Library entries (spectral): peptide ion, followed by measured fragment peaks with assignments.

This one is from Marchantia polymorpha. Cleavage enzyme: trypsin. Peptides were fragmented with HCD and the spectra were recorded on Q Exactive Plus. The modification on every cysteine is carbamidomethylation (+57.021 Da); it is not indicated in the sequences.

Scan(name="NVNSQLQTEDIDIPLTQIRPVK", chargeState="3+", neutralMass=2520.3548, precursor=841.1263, x=np.array([101.071, 136.075, 141.102, 169.097, 186.123, 202.082, 204.080, 214.118, 232.074, 283.143, 311.136, 328.161, 330.139, 395.138, 397.138, 415.191, 499.336, 526.334, 541.242, 543.247, 582.876, 612.279, 726.371, 740.478, 869.491, 924.515, 925.009, 933.518, 990.059, 1051.660, 1086.517, 1097.606, 1146.116, 1154.628, 1164.743, 1186.564, 1187.565, 1279.778, 1286.631, 1449.694]), abundance=np.array([8, 15, 9, 12, 100, 8, 19, 48, 33, 9, 8, 12, 12, 46, 10, 8, 8, 35, 9, 8, 9, 9, 8, 8, 20, 9, 15, 18, 21, 99, 7, 16, 9, 26, 16, 15, 29, 16, 11, 9]), label=["Imm-Q", "", "", "", "a2", "int. NS", "", "b2", "", "", "b3-17", "b3", "int. NSQ", "", "", "b4", "y4", "y9^2", "", "b5", "y10^2", "", "", "y6", "y15^2", "y16-18^2", "y16-17^2", "y16^2", "y17^2", "y9", "", "y19^2", "y20-17^2", "y20^2", "y10", "", "", "y11", "", ""])
Confidence: very strong

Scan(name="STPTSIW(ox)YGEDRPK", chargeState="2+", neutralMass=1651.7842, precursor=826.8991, x=np.array([116.071, 129.102, 143.082, 161.091, 171.113, 189.087, 199.107, 203.103, 231.097, 244.165, 268.128, 286.139, 371.227, 381.213, 399.223, 400.265, 438.198, 456.212, 474.219, 515.291, 533.268, 551.281, 569.297, 601.300, 624.804, 633.811, 684.337, 701.357, 723.855, 732.858, 771.356, 783.390, 784.408, 817.896, 864.420, 1066.490, 1179.573, 1266.613, 1367.670, 1464.708]), abundance=np.array([3, 2, 4, 6, 4, 7, 9, 5, 8, 6, 11, 4, 2, 4, 2, 7, 3, 3, 3, 4, 2, 4, 3, 3, 2, 8, 4, 16, 8, 100, 2, 3, 2, 8, 16, 32, 9, 14, 5, 12]), label=["", "y1-18", "", "a2", "int. TP-28", "b2", "int. TP", "", "", "y2", "b3-18", "b3", "", "", "int. PTSI", "y3", "", "b5-18", "b5", "y4", "", "", "b6-18", "int. PTSIW(ox)", "y10-18^2", "y10^2", "y11^2", "y6", "y12-18^2", "y12^2", "b7-18", "y13^2", "", "parent-18^2", "y7", "y8", "y9", "y10", "y11", "y12"])
Confidence: strong